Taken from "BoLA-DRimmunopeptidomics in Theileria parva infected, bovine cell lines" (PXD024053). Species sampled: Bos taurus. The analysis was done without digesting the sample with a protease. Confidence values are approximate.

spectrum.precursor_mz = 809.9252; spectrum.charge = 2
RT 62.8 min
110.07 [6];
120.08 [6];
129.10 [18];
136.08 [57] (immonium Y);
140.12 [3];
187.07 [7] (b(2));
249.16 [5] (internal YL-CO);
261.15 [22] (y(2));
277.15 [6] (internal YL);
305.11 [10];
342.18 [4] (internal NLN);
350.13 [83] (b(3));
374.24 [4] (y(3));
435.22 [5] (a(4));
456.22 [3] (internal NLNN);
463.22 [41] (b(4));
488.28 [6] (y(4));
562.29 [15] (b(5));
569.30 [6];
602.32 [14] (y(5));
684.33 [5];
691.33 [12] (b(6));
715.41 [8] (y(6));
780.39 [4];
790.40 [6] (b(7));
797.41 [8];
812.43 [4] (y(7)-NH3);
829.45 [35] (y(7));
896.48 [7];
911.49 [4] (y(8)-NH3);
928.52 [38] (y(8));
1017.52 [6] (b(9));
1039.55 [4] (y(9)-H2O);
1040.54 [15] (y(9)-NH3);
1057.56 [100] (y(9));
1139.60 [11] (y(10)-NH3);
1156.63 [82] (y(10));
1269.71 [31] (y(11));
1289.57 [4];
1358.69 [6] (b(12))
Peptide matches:
#1 DAYLVEVNLNNIKN, 99%
Modifications: none; Calculated monoisotopic mass: 1617.8362 Da; Error: -0.2 ppm; Share of listed intensity explained: 89%; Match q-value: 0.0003; Protein match: Tropomodulin 3 (TMOD3, A0AAA9RRS3); Protein positions: 197-210; Organism: Bos taurus